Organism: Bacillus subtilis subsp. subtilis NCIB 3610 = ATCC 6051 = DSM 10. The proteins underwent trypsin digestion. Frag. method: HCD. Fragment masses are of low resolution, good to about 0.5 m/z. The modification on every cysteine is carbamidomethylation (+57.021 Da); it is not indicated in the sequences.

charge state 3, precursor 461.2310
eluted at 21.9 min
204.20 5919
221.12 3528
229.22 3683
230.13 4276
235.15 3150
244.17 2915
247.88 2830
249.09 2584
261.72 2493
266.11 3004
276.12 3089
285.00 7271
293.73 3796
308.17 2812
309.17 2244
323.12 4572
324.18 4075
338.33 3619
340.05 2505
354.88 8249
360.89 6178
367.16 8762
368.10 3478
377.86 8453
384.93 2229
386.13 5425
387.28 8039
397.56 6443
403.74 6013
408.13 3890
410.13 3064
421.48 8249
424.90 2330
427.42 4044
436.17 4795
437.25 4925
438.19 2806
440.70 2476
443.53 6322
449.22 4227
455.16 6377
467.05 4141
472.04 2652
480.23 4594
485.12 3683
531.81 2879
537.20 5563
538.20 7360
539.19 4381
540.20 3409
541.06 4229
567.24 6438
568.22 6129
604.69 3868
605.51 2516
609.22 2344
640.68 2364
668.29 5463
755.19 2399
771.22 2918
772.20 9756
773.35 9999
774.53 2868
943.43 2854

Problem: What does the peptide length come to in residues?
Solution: Residues: 12.

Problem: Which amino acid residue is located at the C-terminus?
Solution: That is lysine (K).

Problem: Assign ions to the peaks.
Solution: 204.20 y(2) | 367.16 y(3) | 480.23 y(4) | 567.24 y(5) | 668.29 y(6) | 449.22 y(8)²⁺ | 285.00 b(2) | 386.13 b(3) | 485.12 b(4) | 293.73 b(5)²⁺ | 408.13 b(7)²⁺ | 440.70 y(8)-NH3²⁺ or y(8)-H2O²⁺ | 455.16 p-H2O³⁺

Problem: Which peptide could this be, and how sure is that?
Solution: M(+15.99)HTVTQTSLYGK - near certain